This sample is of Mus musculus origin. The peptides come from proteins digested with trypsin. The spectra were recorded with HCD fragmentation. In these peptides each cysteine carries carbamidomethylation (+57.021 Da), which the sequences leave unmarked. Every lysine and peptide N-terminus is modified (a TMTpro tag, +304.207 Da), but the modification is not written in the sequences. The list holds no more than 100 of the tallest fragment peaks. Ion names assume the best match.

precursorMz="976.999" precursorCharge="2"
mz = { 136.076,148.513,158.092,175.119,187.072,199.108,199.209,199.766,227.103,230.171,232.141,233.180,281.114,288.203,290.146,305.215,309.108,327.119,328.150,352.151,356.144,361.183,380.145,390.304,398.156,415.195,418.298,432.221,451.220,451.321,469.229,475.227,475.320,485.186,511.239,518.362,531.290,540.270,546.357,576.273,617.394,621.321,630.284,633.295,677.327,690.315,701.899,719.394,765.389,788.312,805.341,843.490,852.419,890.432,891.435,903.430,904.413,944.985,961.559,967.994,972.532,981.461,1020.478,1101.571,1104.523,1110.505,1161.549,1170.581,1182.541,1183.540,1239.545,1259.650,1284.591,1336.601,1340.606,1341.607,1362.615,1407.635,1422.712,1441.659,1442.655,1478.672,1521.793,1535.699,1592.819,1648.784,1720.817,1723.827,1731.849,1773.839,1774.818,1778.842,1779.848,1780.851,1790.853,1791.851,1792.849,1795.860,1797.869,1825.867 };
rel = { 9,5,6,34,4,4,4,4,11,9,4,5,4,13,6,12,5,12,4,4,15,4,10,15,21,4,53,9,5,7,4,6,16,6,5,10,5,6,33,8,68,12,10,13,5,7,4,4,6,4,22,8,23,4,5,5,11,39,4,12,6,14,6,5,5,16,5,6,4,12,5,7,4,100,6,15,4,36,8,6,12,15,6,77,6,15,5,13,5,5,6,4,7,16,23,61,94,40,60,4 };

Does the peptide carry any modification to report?
Negative.

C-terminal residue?
That is arginine (R).

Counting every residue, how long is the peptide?
Peptide length = 16 residues.

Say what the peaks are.
1336.601 → y12
1535.699 → y15
617.394 → b4
418.298 → b1
1407.635 → y13
175.119 → y1
546.357 → b3
852.419 → y8
475.320 → b2
1110.505 → y10
356.144 → int(PEE)
390.304 → a1
1478.672 → y14
981.461 → y9
305.215 → cleaved tag
967.994 → prec-H2O²⁺
227.103 → int(PE)
518.362 → a3
432.221 → y4
136.076 → Imm-Y
1422.712 → b11
843.490 → b6
1259.650 → b10
765.389 → y7
1592.819 → b13
1170.581 → b9-H2O
972.532 → b7
1521.793 → b12
485.186 → int(PEEE)
158.092 → y1-NH3
1239.545 → y11
531.290 → y5
1101.571 → b8
677.327 → y6-NH3
199.108 → int(PE-CO)
187.072 → int(GE)
361.183 → y3
415.195 → y4-NH3

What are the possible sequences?
LGAAPEEESAYVAGER
Estimated probability: 0.99
Other possibilities: n/a

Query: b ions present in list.
b1, b2, b3, b4, b6, b7, b8, b10, b11, b12 and b13.

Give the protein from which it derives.
NSFL1 cofactor p47 (Nsfl1c, Q9CZ44), residues 157 to 172.